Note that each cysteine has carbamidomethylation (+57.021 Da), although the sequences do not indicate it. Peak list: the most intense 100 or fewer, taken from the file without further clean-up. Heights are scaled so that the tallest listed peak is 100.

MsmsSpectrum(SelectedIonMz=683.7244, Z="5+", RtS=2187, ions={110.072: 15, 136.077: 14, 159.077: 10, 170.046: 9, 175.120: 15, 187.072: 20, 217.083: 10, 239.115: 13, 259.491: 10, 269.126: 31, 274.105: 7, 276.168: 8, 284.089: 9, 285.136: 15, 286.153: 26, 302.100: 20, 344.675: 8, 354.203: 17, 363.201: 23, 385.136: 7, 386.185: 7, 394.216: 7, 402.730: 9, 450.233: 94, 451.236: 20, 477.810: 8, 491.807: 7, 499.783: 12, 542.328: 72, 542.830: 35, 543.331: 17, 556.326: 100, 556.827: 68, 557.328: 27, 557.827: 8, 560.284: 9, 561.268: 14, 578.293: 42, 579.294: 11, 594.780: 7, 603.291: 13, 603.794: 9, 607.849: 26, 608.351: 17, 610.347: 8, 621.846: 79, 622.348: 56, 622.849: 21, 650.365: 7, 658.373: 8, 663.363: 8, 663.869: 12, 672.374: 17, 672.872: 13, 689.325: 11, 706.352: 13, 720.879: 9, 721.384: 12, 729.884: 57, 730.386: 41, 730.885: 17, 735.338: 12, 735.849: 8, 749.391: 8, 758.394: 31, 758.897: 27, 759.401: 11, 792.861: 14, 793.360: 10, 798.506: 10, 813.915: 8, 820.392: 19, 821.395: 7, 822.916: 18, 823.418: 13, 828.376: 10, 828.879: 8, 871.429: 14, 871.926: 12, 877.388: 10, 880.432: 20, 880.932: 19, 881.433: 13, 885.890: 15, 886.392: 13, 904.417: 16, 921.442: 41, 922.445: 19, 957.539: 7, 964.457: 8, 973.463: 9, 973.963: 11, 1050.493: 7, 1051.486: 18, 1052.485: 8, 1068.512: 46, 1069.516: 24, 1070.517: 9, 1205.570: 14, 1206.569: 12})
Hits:
  ERPARPPPPIMTDGEDADYTHFTNQQSSTR [very strong, 99%]
Mods: none | Chemical formula: C144H220N44O51S | Calculated mass: 3413.5695 Da | Mass error: +4.7 ppm | Matched intensity: 86% | Cleavages seen: 24 of 29 | Protein's organism: Homo sapiens | Precursor neutral mass: 3413.586 Da | Order not fixed by the main ion series: E1-R2, P3-R5, Y19-T20
Peak identities:
- 110.072: Imm-H
- 136.077: Imm-Y
- 159.077: internal GE-CO
- 175.120: y1
- 187.072: internal GE
- 217.083: internal TD
- 239.115: internal TH
- 269.126: b2-NH3
- 274.105: internal TDG
- 276.168: y2
- 284.089: internal DGE-H2O
- 285.136: internal HF
- 286.153: b2
- 302.100: internal DGE
- 344.675: y6-H2O++
- 354.203: b6++
- 363.201: y3
- 386.185: internal THF
- 394.216: b7-NH3++
- 402.730: b7++
- 450.233: y4
- 451.236: y4 13C
- 499.783: b9++
- 556.326: b10++
- 556.827: b10++ 13C
- 557.328: b10++ 13C2
- 557.827: b10++ 13C3
- 560.284: y5-H2O
- 561.268: y5-NH3
- 578.293: y5
- 579.294: y5 13C
- 594.780: y10-NH3++
- 603.291: y10++
- 603.794: y10++ 13C
- 610.347: b5
- 621.846: b11++
- 622.348: b11++ 13C
- 622.849: b11++ 13C2
- 663.363: b12-H2O++
- 663.869: b12-H2O++ 13C
- 672.374: b12++
- 672.872: b12++ 13C
- 689.325: y6-NH3
- 706.352: y6
- 720.879: b13-H2O++
- 721.384: b13-H2O++ 13C
- 729.884: b13++
- 730.386: b13++ 13C
- 730.885: b13++ 13C2
- 749.391: b14-H2O++
- 758.394: b14++
- 758.897: b14++ 13C
- 759.401: b14++ 13C2
- 792.861: y13++
- 793.360: y13++ 13C
- 813.915: b15-H2O++
- 820.392: y7
- 821.395: y7 13C
- 822.916: b15++
- 823.418: b15++ 13C
- 828.376: y14++
- 828.879: y14++ 13C
- 871.429: b16-H2O++
- 871.926: b16-H2O++ 13C
- 877.388: y15-NH3++
- 880.432: b16++
- 880.932: b16++ 13C
- 881.433: b16++ 13C2
- 885.890: y15++
- 886.392: y15++ 13C
- 904.417: y8-NH3
- 921.442: y8
- 922.445: y8 13C
- 964.457: b18-H2O++
- 973.463: b18++
- 973.963: b18++ 13C
- 1050.493: y9-H2O
- 1051.486: y9-NH3
- 1052.485: y9-NH3 13C
- 1068.512: y9
- 1069.516: y9 13C
- 1070.517: y9 13C2
- 1205.570: y10
- 1206.569: y10 13C

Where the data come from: Sample origin: Homo sapiens. Dissociation method: HCD.